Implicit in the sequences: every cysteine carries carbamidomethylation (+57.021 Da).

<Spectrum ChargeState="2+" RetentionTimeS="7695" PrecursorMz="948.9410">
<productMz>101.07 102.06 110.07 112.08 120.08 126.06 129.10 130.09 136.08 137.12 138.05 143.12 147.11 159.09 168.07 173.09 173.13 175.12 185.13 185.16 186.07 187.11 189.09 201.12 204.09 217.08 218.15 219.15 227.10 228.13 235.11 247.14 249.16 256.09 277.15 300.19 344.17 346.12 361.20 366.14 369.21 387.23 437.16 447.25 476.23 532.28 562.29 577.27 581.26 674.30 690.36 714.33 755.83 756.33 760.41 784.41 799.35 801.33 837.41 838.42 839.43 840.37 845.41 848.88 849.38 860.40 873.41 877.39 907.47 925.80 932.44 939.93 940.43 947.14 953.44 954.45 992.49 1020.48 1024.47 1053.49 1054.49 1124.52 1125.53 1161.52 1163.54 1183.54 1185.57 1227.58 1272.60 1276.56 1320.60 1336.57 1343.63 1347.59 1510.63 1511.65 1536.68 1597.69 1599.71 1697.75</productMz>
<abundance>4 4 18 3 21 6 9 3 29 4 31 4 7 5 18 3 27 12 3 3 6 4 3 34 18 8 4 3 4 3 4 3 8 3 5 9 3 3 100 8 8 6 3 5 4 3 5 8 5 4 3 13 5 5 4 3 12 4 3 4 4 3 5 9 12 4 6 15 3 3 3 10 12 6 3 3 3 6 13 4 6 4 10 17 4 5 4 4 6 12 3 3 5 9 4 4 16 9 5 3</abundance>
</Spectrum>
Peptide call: SIVSYADHFYHTDWR
ID confidence: 99%
PTMs: none | Elemental formula: C88H117N23O25 | Monoisotopic mass: 1895.8591 Da | Error: +4.4 ppm | Explained intensity: 64% | Protein: Nidogen-2 (NID2, Q14112) | Location: 1320-1334
Assigned peaks: y1 = 175.12 | y2 = 361.20 | y3 = 476.23 | y4 = 577.27 | y5 = 714.33 | y6 = 877.39 | y7 = 1024.47 | y8 = 1161.52 | y8(2+) = 581.26 | y9 = 1276.56 | y10 = 1347.59 | y10(2+) = 674.30 | y11(2+) = 755.83 | y12 = 1597.69 | y12(2+) = 799.35 | y13(2+) = 848.88 | b2 = 201.12 | b3 = 300.19 | b4 = 387.23 | b8 = 873.41 | b9 = 1020.48 | b10 = 1183.54 | b11 = 1320.60 | b13 = 1536.68 | y2-17 = 344.17 | y13-17(2+) = 840.37 | b4-18 = 369.21 | b5-18 = 532.28 | a2 = 173.13 | a8 = 845.41 | a9 = 992.49 | precursor-18(2+) = 939.93 | precursor-17(2+) = 940.43 | VS internal = 187.11 | TD-28 internal = 189.09 | TD internal = 217.08 | YA internal = 235.11 | SYAD internal = 437.16 | immonium H = 110.07 | immonium F = 120.08 | immonium Y = 136.08 | immonium W = 159.09 | y11(2+)+i = 756.33 | y13(2+)+i = 849.38

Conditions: Source species: Homo sapiens. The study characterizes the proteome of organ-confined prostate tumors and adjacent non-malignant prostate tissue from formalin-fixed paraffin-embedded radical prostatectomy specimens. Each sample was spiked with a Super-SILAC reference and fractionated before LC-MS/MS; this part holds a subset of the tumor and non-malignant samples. Recorded for this sample: material: prostate tissue (FFPE radical prostatectomy); extract: whole cell protein extract, SAX fractionated; method: Super-SILAC spike-in reference, Q Exactive. The fragments were produced by HCD.